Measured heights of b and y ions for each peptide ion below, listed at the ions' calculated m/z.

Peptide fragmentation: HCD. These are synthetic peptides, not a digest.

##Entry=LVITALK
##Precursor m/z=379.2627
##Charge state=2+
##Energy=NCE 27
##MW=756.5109
|ProductMz|Int. %|assignment|
|:-:|:-:|:-:|
|545.366|100|y5|
|213.160|25|b2|
|644.434|24|y6|
|432.282|23|y4|
|331.234|12|y3|
|260.197|12|y2|
|147.113|7|y1|
|498.329|1|b5|
|273.186|1|y5++|
|326.244|1|b3|
|322.721|1|y6++|

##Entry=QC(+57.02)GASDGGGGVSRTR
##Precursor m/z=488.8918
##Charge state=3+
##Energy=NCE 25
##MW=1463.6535
|ProductMz|Int. %|assignment|
|:-:|:-:|:-:|
|588.789|100|y13++|
|524.760|79|y11++|
|481.244|30|y10++|
|423.731|24|y9++|
|560.279|16|y12++|
|668.805|8|y14++|
|289.096|6|b2|
|395.220|2|y8++|
|417.155|1|b4|
|366.709|1|y7++|
|619.214|1|b6|
|175.119|1|y1|

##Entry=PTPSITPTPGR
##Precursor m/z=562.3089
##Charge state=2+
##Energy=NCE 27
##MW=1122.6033
|ProductMz|Int. %|assignment|
|:-:|:-:|:-:|
|463.259|100|y9++|
|925.510|49|y9|
|527.294|32|y5|
|628.341|26|y6|
|199.108|20|b2|
|741.425|10|y7|
|828.457|10|y8|
|513.783|10|y10++|
|597.324|2|b6|
|383.193|2|b4|
|1026.558|2|y10|
|329.193|2|y3|
|496.277|2|b5|
|264.150|1|y5++|
|430.241|1|y4|
|175.119|1|y1|

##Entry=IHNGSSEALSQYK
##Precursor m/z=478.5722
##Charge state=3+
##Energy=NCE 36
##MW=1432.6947
|ProductMz|Int. %|assignment|
|:-:|:-:|:-:|
|525.267|100|y4|
|310.176|61|y2|
|251.150|51|b2|
|638.351|42|y5|
|709.388|29|y6|
|725.321|22|b7|
|796.358|17|b8|
|365.193|15|b3|
|509.247|15|b5|
|147.113|14|y1|
|422.215|13|b4|
|596.279|10|b6|
|438.235|10|y3|
|535.262|3|y10++|
|838.430|2|y7|
|319.679|2|y5++|
|463.235|2|y8++|
|363.164|2|b7++|
|255.127|1|b5++|
|925.463|1|y8|
|398.683|1|b8++|
|263.137|1|y4++|
|909.442|1|b9|
|211.611|1|b4++|
|298.643|1|b6++|

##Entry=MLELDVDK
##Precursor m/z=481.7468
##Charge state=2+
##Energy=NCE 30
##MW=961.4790
|ProductMz|Int. %|assignment|
|:-:|:-:|:-:|
|718.362|100|y6|
|831.446|53|y7|
|589.319|31|y5|
|245.132|29|b2|
|262.140|22|y2|
|361.208|17|y3|
|476.235|16|y4|
|147.113|7|y1|
|374.174|7|b3|
|701.354|5|b6|
|416.227|3|y7++|
|602.285|1|b5|
|487.258|1|b4|

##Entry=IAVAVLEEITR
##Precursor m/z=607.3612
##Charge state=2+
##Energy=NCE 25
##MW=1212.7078
|ProductMz|Int. %|assignment|
|:-:|:-:|:-:|
|760.420|100|y6|
|930.525|79|y8|
|859.488|66|y7|
|185.128|52|b2|
|647.336|49|y5|
|1029.594|46|y9|
|355.234|42|b4|
|284.197|37|b3|
|454.302|34|b5|
|515.301|29|y9++|
|518.293|15|y4|
|1100.631|14|y10|
|276.167|12|y2|
|567.386|11|b6|
|389.251|7|y3|
|175.119|6|y1|
|825.472|5|b8|
|696.429|5|b7|
|430.248|4|y7++|
|550.819|2|y10++|
|465.766|2|y8++|
|938.556|2|b9|
|1039.603|2|b10|
|380.714|1|y6++|

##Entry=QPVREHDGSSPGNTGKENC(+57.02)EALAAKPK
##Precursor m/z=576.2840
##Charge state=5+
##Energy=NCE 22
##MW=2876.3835
|ProductMz|Int. %|assignment|
|:-:|:-:|:-:|
|514.335|100|y5|
|750.998|84|b21+++|
|627.419|61|y6|
|727.319|52|b20+++|
|443.298|42|y4|
|684.305|29|b19+++|
|314.213|27|y6++|
|698.456|26|y7|
|595.637|18|y17+++|
|349.732|18|y7++|
|257.671|15|y5++|
|624.292|14|b12++|
|681.313|13|b13++|
|788.693|12|b22+++|
|630.961|11|b18+++|
|547.255|11|b10++|
|244.166|11|y2|
|488.227|8|b14+++|
|708.369|6|y13++|
|372.261|6|y3|
|454.545|6|b13+++|
|758.893|4|y14++|
|503.739|3|b9++|
|507.234|2|b15+++|
|147.113|2|y1|

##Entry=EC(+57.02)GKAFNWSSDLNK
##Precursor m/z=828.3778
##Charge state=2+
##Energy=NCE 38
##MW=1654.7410
|ProductMz|Int. %|assignment|
|:-:|:-:|:-:|
|261.156|100|y2|
|663.331|50|y6|
|147.113|47|y1|
|374.240|42|y3|
|576.299|36|y5|
|546.234|33|b5|
|849.410|31|y7|
|290.081|27|b2|
|963.453|25|y8|
|1181.559|24|y10|
|1110.521|24|y9|
|489.267|24|y4|
|693.302|19|b6|
|347.102|13|b3|
|475.197|10|b4|
|993.425|10|b8|
|1366.675|9|y12|
|807.345|9|b7|
|1282.516|6|b11|
|1309.654|4|y11|
|1080.457|2|b9|

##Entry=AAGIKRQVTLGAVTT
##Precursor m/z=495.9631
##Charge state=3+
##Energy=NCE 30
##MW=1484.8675
|ProductMz|Int. %|assignment|
|:-:|:-:|:-:|
|583.854|100|b12++|
|120.066|71|y1|
|633.388|50|b13++|
|221.113|41|y2|
|548.335|24|b11++|
|143.081|11|b2|
|683.912|10|b14++|
|1166.700|9|b12|
|200.103|8|b3|
|519.825|8|b10++|
|463.283|7|b9++|
|824.510|6|b8|
|313.187|6|b4|
|925.558|4|b9|
|441.282|3|b5|
|597.383|3|b6|
|725.442|3|b7|
|412.759|3|b8++|
|1095.663|2|b11|
|1038.642|2|b10|
|363.224|1|b7++|
|1265.769|1|b13|

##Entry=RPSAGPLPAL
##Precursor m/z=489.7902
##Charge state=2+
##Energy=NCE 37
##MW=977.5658
|ProductMz|Int. %|assignment|
|:-:|:-:|:-:|
|679.389|100|b7|
|300.192|39|y3|
|469.252|35|b5|
|283.656|11|b6++|
|566.305|11|b6|
|203.139|9|y2|
|132.102|8|y1|
|847.478|7|b9|
|388.724|2|b8++|
|412.230|2|b4|
|340.198|2|b7++|
|254.161|1|b2|

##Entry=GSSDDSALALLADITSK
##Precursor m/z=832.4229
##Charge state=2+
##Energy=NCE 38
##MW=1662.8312
|ProductMz|Int. %|assignment|
|:-:|:-:|:-:|
|335.193|100|y3|
|931.546|98|y9|
|747.425|76|y7|
|634.341|74|y6|
|448.277|71|y4|
|860.509|70|y8|
|563.304|55|y5|
|1044.630|53|y10|
|234.145|52|y2|
|145.061|32|b2|
|147.113|31|y1|
|462.147|24|b5|
|1115.667|21|y11|
|620.216|20|b7|
|347.120|18|b4|
|1202.699|16|y12|
|232.093|14|b3|
|549.179|8|b6|
|804.337|7|b9|
|733.300|6|b8|

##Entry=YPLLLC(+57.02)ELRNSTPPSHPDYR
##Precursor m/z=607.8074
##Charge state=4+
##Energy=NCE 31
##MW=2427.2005
|ProductMz|Int. %|assignment|
|:-:|:-:|:-:|
|338.182|100|y2|
|484.733|86|y8++|
|550.262|75|y4|
|871.406|37|y7|
|968.458|34|y8|
|685.674|30|y17+++|
|647.979|28|y16+++|
|261.123|27|b2|
|914.923|25|y15++|
|971.465|25|y16++|
|610.285|20|y15+++|
|1028.007|17|y17++|
|275.635|14|y4++|
|374.207|14|b3|
|436.206|12|y7++|
|344.164|12|y5++|
|513.927|11|y13+++|
|687.321|11|y5|
|774.353|10|y6|
|175.119|10|y1|
|770.387|9|y13++|
|755.720|8|y19+++|
|834.908|4|y14++|
|535.257|4|y9++|
|889.449|3|b7|
|1002.533|3|b8|
|476.232|3|y12+++|
|487.292|3|b4|
|697.682|3|b18+++|